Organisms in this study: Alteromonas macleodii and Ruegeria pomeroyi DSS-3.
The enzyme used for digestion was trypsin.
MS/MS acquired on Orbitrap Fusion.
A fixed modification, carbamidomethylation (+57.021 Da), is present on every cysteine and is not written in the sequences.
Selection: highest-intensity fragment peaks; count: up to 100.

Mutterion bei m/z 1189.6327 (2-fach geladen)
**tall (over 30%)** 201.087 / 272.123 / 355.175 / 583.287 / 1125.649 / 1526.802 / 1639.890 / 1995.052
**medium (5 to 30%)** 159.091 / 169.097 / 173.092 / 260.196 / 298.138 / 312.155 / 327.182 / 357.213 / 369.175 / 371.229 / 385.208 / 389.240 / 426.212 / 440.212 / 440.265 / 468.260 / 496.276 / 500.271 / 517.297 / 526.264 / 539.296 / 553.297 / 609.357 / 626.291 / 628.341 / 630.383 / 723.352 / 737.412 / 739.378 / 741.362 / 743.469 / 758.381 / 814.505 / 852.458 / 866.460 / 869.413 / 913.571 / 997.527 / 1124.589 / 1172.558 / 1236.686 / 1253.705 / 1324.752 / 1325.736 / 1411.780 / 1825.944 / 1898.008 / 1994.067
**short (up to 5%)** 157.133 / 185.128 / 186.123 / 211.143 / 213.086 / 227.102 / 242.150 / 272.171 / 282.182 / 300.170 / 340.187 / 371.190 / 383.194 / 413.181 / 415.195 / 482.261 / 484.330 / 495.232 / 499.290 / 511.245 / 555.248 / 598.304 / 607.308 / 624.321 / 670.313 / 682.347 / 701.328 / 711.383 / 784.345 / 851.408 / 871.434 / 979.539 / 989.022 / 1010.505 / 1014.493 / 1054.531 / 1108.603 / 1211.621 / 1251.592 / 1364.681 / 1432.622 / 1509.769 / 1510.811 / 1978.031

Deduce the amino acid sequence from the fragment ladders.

The precursor m/z of 1189.6327 at charge 2+ translates to a neutral mass of 2377.251 Da.

Starting from water plus a proton (19.018), the y series reads from the C-terminus:
y2 260.196: +241.178 = possibly K + L/I
y3 389.240: +129.044 = E
y4 517.297: +128.057 = Q
y5 630.383: +113.086 = L/I
y6 743.469: +113.086 = L/I
y7 814.505: +71.036 = A
y8 913.571: +99.066 = V
y10 1125.649: +212.078 = possibly D + P
y11 1253.705: +128.056 = Q
y12 1324.752: +71.047 = A
y13 1411.780: +87.028 = S
y14 1526.802: +115.022 = D
y15 1639.890: +113.088 = L/I
y? 1994.067: +354.177 = a gap of unknown composition
Delta (MH+ - last y): 384.19 = a gap of unknown composition

Reading the b ions from the N-terminus, with a proton (1.007) as the start:
b2 201.087: +200.080 = possibly A + E
b3 272.123: +71.036 = A
b4 385.208: +113.085 = L/I
b5 482.261: +97.053 = P
b6 553.297: +71.036 = A
b7 739.378: +186.081 = W
b8 852.458: +113.080 = L/I
b10 1054.531: +202.073 = possibly A + M, or D + S

From these steps alone: {200.080}ALPAWLDSAQ{212.078}VALLQE{241.178}. Any L could be I.

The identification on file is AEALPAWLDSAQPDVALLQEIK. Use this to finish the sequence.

- AE: calculated 200.080, observed 200.080
- PD: calculated 212.080, observed 212.078
- IK: calculated 241.179, observed 241.178
Total: 2377.253 Da calculated, 2377.251 Da from the precursor.

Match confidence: 99%
Ion assignments:
- 157.133: AL-CO internal
- 159.091: W immonium
- 169.097: PA internal
- 173.092: a2
- 185.128: AL internal
- 201.087: b2
- 211.143: LP internal
- 213.086: PD internal
- 242.150: LQ internal
- 260.196: y2
- 272.123: b3
- 282.182: ALP internal
- 300.170: WL internal
- 312.155: PDV internal
- 355.175: PAW internal
- 357.213: a4
- 371.190: LQE internal
- 371.229: y3-H2O
- 383.194: PDVA internal
- 385.208: b4
- 389.240: y3
- 415.195: WLD internal
- 440.212: QPDV internal
- 468.260: LPAW internal
- 482.261: b5
- 496.276: PDVAL internal
- 499.290: y4-H2O
- 500.271: y4-NH3
- 517.297: y4
- 553.297: b6
- 583.287: PAWLD internal
- 609.357: PDVALL internal
- 630.383: y5
- 711.383: a7
- 739.378: b7
- 743.469: y6
- 814.505: y7
- 852.458: b8
- 913.571: y8
- 989.022: y18-NH3++
- 997.527: y18++
- 1054.531: b10
- 1125.649: y10
- 1236.686: y11-NH3
- 1253.705: y11
- 1324.752: y12
- 1411.780: y13
- 1509.769: y14-NH3
- 1526.802: y14
- 1639.890: y15
- 1825.944: y16
- 1994.067: y18